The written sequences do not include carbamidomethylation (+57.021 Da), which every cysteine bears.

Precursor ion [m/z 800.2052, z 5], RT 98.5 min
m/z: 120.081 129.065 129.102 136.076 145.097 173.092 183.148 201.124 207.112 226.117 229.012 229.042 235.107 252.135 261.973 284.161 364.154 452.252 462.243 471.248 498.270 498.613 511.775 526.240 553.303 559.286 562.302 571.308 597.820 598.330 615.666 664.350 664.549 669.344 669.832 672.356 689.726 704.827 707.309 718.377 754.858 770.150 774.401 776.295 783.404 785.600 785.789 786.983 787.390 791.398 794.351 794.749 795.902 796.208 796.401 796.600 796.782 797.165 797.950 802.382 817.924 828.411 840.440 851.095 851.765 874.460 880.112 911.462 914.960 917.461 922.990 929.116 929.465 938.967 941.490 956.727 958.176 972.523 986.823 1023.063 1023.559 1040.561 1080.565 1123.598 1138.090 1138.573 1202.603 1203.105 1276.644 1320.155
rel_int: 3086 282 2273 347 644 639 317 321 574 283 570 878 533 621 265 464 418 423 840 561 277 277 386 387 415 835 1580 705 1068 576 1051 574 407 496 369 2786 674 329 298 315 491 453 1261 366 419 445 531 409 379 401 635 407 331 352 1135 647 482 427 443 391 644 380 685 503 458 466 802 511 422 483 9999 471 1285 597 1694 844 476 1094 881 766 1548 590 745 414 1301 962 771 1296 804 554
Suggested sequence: KSDVEIPATVTAFSFEDDTVPLSPLKYMAQRQQRE
Reliability: 0.99
Elemental formula: C176H278N46O58S; Mass error: -1.1 ppm; Matched intensity: 58%; Backbone bonds with an ion: 18 of 34; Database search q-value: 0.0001; Protein: Gamma-adducin (ADD3, Q9UEY8); Position in protein: 401-435; Measured neutral mass: 3995.990 Da; Order taken from the database: K1-I6, P7-A8, P24-L25, K26-E35
Fragment annotation: imm(F) at 120.081 | imm(Y) at 136.076 | int. AT-CO at 145.097 | int. AT at 173.092 | int. TV at 201.124 | int. FS-CO at 207.112 | int. FS at 235.107 | b9-H2O++ at 462.243 | b9++ at 471.248 | b10-H2O++ at 511.775 | b11-H2O++ at 562.302 | b11++ at 571.308 | b12-H2O++ at 597.820 | y15+++ at 615.666 | y10++ at 669.344 | b6 at 672.356 | y12++ at 774.401 | precursor-H2O^5 at 796.600 | y13++ at 817.924 | b8 at 840.440 | y21+++ at 851.095 | y14++ at 874.460 | y22+++ at 880.112 | y15++ at 922.990 | y23+++ at 929.116 | b9 at 941.490 | y16++ at 972.523 | y17++ at 1023.063 | y17++ 13C at 1023.559 | b10 at 1040.561 | y18++ at 1080.565 | b11-H2O at 1123.598 | y19++ at 1138.090 | y20++ at 1202.603 | y20++ 13C at 1203.105

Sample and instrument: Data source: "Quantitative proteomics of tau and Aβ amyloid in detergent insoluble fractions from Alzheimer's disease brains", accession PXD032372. Species: Homo sapiens. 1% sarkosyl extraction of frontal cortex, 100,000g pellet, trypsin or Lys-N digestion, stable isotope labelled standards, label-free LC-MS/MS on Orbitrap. Recorded for this sample: material: frontal cortex; clinical group: Alzheimer's disease. The digest was prepared with Lys-N. The spectra come from Orbitrap Eclipse, and fragmentation was by HCD.